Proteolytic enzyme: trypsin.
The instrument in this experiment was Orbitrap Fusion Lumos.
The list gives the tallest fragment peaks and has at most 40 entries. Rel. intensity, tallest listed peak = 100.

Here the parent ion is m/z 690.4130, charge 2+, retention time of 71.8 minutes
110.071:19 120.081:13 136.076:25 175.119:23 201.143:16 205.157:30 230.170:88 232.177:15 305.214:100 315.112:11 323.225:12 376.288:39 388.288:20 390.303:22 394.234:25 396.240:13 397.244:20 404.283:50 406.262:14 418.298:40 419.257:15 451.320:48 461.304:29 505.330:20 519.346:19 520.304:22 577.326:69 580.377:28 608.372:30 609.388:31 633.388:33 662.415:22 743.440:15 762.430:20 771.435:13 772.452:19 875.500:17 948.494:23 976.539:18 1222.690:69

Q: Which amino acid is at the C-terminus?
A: Lysine, symbol K.

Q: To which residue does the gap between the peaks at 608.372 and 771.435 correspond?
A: The observed gap, 163.063, agrees with the residue mass of tyrosine (Y), 163.063.

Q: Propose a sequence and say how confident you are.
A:
1. [TMTpro]-VGFYGTK[TMTpro] (firm, 99%)

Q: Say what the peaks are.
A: 305.214 (cleaved tag), 404.283 (b1), 451.320 (y1), 376.288 (a1), 609.388 (y3), 608.372 (b3), 461.304 (b2), 580.377 (a3), 136.076 (Y immonium), 772.452 (y4), 976.539 (y6), 743.440 (a4), 771.435 (b4), 120.081 (F immonium)

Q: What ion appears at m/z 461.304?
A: m/z 461.304 corresponds to b2, i.e. the first 2 residues (VG), charge 1+.